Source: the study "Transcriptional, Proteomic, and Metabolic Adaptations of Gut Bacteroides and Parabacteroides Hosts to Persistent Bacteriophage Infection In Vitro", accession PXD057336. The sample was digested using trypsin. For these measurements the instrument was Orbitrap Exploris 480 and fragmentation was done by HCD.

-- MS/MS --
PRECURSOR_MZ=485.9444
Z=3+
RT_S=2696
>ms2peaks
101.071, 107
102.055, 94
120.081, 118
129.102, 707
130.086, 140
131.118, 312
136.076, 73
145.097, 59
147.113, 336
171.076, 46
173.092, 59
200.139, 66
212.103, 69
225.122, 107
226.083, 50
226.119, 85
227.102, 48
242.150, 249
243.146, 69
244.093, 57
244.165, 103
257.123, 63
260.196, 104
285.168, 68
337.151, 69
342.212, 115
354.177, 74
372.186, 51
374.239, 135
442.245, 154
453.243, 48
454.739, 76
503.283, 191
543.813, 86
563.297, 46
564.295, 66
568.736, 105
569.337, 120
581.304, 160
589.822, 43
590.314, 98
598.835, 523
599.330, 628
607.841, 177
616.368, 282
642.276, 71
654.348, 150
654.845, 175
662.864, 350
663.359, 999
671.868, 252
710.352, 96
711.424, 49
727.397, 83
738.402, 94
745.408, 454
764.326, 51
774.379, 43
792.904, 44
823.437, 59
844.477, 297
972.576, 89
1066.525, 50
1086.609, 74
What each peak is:
147.11  y1
260.20  y2
374.24  y3
503.28  y4
616.37  y5
745.41  y6
844.48  y7
972.58  y8
1086.61  y9
543.81  y9(2+)
607.84  y10(2+)
671.87  y11(2+)
242.15  b2
711.42  b6
129.10  y1-18
130.09  y1-17
727.40  y6-18
598.84  y10-18(2+)
662.86  y11-18(2+)
663.36  y11-17(2+)
225.12  b2-17
823.44  b7-17
342.21  a3
226.08  internal EN-18
243.15  internal NK
244.09  internal EN
257.12  internal QQ
101.07  imm(Q)
102.06  imm(E)
Top hit: IQQNKVEIENLK, probability 0.99
Modifications: none
Chemical formula: C63H110N18O21
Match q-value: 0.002